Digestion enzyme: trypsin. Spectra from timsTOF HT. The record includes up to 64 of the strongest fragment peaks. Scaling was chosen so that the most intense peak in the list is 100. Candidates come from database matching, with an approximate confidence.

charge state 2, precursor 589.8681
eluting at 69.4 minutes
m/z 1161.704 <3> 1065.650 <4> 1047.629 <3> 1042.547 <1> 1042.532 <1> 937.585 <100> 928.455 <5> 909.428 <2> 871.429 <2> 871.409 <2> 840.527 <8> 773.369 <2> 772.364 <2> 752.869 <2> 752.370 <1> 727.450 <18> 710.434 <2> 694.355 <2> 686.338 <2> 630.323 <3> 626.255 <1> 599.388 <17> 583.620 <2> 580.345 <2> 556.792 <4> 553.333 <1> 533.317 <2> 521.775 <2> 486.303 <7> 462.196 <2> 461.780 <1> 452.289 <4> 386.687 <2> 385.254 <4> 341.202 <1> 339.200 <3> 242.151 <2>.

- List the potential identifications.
  #1 LQPLQITPLR	near certain, 99%

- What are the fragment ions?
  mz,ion
385.254,y3
486.303,y4
599.388,y5
727.450,y6
840.527,y7
937.585,y8
1065.650,y9
533.317,y9^2+
242.151,b2
339.200,b3
452.289,b4
580.345,b5
1047.629,y9-H2O
553.333,internal PLQIT

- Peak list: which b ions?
  b2, b3, b4 and b5.

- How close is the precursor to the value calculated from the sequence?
  Compared with the calculated m/z (589.8664), the error amounts to +2.8 ppm.

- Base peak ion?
  Assignment for m/z 937.585: y8, i.e. the last 8 residues (PLQITPLR), charge 1+.